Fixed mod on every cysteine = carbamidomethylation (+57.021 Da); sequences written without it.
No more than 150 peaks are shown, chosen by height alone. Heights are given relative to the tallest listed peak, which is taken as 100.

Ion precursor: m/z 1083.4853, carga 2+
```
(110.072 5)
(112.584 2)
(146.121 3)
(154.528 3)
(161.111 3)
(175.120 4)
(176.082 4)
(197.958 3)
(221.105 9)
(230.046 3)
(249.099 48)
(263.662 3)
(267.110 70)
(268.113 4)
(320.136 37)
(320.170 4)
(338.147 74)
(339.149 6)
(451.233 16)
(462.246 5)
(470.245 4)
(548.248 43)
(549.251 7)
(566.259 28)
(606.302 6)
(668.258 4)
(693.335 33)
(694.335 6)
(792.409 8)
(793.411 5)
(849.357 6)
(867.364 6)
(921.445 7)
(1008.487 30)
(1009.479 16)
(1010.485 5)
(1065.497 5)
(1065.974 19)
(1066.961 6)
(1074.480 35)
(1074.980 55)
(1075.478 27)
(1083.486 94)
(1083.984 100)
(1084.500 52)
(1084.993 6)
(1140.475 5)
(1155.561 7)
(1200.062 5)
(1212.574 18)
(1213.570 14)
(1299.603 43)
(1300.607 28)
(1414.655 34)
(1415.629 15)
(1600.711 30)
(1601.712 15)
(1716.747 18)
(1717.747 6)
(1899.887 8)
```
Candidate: EHALDWDSGFSEVSGSTWR
Confidence: 99%
Modified residues: none; Calculated mass: 2164.9450 Da; Matched intensity: 80%; Bonds covered: 14 of 18; From protein: PAK4-inhibitor INKA1 (INKA1, Q96EL1); Position in protein: 89-107; Measured neutral mass: 2164.956 Da; Order not fixed by the main ion series: E1-H2, W6-D7, G15-S16, T17-W18
Annotated peaks: 110.072 = immonium H, 175.120 = y1, 249.099 = b2-H2O, 267.110 = b2, 268.113 = b2 isotope, 320.136 = b3-H2O, 338.147 = b3, 339.149 = b3 isotope, 451.233 = b4, 462.246 = y3, 548.248 = b5-H2O, 549.251 = b5-H2O isotope, 566.259 = b5, 606.302 = y5, 693.335 = y6, 694.335 = y6 isotope, 792.409 = y7, 793.411 = y7 isotope, 849.357 = b7-H2O, 867.364 = b7, 921.445 = y8, 1008.487 = y9, 1074.480 = p-H2O++, 1074.980 = p-NH3++, 1075.478 = p-NH3++ isotope, 1083.486 = p++, 1083.984 = p++ isotope, 1140.475 = b10-H2O, 1155.561 = y10, 1212.574 = y11, 1213.570 = y11 isotope, 1299.603 = y12, 1300.607 = y12 isotope, 1600.711 = y14, 1601.712 = y14 isotope, 1899.887 = y17

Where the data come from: The sample was prepared from Homo sapiens. Proteins were subjected to digestion with trypsin. For these spectra the fragmentation method was HCD.